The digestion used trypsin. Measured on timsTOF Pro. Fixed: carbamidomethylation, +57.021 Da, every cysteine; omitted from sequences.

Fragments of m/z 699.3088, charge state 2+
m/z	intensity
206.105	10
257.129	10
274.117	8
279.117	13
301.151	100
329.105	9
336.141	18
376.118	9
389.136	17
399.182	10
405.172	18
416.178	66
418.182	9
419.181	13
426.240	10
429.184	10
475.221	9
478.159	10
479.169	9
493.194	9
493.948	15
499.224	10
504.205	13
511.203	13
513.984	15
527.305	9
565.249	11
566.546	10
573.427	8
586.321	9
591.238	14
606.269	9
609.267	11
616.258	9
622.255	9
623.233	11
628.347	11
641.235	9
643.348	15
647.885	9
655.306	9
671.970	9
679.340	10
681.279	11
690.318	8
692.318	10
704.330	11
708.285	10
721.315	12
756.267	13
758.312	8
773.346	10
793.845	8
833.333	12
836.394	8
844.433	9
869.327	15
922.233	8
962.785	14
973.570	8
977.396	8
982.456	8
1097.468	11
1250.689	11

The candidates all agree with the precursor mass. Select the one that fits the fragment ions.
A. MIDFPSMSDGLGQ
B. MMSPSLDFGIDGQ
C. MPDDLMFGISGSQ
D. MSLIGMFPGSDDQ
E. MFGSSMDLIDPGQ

Option E, MFGSSMDLIDPGQ. How many b and y ions does each candidate match? 0 for A, 0 for B, 0 for C, 0 for D and 8 for E.

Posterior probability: 99%
Peak identities: 301.151 [y3], 416.178 [y4], 279.117 [b2], 336.141 [b3], 641.235 [b6], 756.267 [b7], 982.456 [b9], 1097.468 [b10], 623.233 [b6-18]